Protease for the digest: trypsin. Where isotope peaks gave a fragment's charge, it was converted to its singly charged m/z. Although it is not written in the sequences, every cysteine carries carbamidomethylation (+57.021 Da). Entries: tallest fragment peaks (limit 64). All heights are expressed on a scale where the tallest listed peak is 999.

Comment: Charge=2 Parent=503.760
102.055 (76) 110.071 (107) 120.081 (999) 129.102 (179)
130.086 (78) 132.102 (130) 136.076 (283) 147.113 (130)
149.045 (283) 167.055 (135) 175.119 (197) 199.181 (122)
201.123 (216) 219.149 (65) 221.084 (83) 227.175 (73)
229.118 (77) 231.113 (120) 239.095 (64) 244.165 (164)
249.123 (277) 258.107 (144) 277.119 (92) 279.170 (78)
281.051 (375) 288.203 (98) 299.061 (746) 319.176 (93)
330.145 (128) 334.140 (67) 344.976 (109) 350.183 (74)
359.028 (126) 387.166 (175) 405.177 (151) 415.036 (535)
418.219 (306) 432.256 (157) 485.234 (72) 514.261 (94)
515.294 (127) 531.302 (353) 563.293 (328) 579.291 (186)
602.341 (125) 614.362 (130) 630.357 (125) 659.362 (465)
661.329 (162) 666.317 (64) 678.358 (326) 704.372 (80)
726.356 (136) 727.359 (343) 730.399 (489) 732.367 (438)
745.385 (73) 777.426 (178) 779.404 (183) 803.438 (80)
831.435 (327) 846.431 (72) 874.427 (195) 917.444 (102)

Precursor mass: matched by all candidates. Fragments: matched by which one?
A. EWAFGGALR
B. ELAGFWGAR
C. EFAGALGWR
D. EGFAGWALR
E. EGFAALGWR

(C)
The number of matched b and y ions is 3 for A, 1 for B, 8 for C, 5 for D and 6 for E.

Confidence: 99%
What each peak is: 102.055 a1+ | 120.081 imm F | 175.119 y1+ | 249.123 a2+ | 277.119 b2+ | 330.145 b3-H2O+ | 387.166 b4-H2O+ | 405.177 b4+ | 418.219 y3+ | 531.302 y4+ | 602.341 y5+ | 659.362 y6+ | 730.399 y7+